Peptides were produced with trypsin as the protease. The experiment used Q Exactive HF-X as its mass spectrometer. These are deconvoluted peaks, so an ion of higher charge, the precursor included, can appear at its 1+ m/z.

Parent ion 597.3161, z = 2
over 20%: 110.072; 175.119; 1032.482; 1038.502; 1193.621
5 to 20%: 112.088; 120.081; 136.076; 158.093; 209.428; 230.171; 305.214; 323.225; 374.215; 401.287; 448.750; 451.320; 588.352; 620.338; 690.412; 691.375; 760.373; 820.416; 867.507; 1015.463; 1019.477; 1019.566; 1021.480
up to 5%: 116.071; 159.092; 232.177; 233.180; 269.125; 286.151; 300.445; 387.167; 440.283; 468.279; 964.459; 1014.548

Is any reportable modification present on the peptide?
Yes. Modification list: a TMTpro tag on the N-terminus.

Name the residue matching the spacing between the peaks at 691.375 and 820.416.
Gap 129.041: glutamate (E), residue mass 129.043.

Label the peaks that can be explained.
y1 175.119, y3 374.215, y6 760.373, b2 620.338, b3 691.375, b4 820.416, y1-NH3 158.093, y2-NH3 286.151, precursor 1193.621, internal WAE 387.167, imm(R-NH3) 112.088, imm(W) 159.092, tag ion 305.214

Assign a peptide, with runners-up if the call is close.
(tmtpro)-EWAEAQR
Posterior probability: 0.95

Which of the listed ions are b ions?
b2, b3 and b4.

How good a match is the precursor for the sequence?
+1.3 ppm, based on a calculated m/z of 597.3153.

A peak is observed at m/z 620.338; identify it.
m/z 620.338 corresponds to b2, i.e. the first 2 residues (EW), charge 1+.

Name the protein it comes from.
Laminin subunit alpha-3 (LAMA3, Q16787), residues 1969 to 1975.